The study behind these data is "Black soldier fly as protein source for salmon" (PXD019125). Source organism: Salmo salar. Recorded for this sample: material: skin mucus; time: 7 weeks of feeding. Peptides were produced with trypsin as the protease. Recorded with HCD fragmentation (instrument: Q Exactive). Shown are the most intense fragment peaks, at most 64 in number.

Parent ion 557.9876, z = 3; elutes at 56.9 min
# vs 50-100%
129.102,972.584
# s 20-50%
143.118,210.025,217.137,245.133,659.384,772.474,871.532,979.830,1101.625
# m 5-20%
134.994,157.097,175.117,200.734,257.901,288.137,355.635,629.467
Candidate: GVMLAVETVINELKR
Confidence in the match: 99%
Explained intensity: 74% | Backbone bonds with an ion: 8 of 14 | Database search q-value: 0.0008 | Species: Salmo salar
Fragment assignments: a2 = 129.102; b2 = 157.097; y1 = 175.117; internal ML-28 = 217.137; internal ML = 245.133; b3 = 288.137; y5 = 659.384; y6 = 772.474; y7 = 871.532; y8 = 972.584; y9 = 1101.625